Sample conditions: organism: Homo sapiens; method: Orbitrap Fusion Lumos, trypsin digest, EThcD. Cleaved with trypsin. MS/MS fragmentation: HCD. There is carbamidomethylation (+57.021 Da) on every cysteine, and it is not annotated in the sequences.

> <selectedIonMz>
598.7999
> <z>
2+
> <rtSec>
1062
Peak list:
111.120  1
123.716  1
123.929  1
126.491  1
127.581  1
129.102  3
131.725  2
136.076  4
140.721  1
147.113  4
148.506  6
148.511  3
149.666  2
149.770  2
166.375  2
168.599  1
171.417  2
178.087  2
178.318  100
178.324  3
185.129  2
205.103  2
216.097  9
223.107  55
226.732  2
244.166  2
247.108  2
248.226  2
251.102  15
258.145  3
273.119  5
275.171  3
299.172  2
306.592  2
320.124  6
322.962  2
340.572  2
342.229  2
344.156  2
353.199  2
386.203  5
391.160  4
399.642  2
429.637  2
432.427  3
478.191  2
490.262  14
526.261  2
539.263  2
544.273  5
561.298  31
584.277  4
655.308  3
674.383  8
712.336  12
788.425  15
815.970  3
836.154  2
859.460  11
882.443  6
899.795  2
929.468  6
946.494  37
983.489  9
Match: SYSANLASQQK (prob. 0.50); or SYSANIASQQK (prob. 0.50)
The I/L forms fit the peaks equally well.
Fragment matches under the best match:
m/z 147.11: y1+
m/z 275.17: y2+
m/z 490.26: y4+
m/z 561.30: y5+
m/z 674.38: y6+
m/z 788.43: y7+
m/z 859.46: y8+
m/z 946.49: y9+
m/z 251.10: b2+
m/z 129.10: y1-H2O+
m/z 258.15: y2-NH3+
m/z 386.20: y3-NH3+
m/z 544.27: y5-NH3+
m/z 929.47: y9-NH3+
m/z 320.12: b3-H2O+
m/z 391.16: b4-H2O+
m/z 223.11: a2+
m/z 185.13: int. LA
m/z 273.12: int. SAN
m/z 299.17: int. ANL
m/z 344.16: int. SQQ
m/z 136.08: imm. Y
Probably mixed in: SQTGLGASGAVNH/2 at m/z 599.79, with b2+ 216.10, y6+ 584.28, y8+ 712.34, y10+ 882.44, y11+ 983.49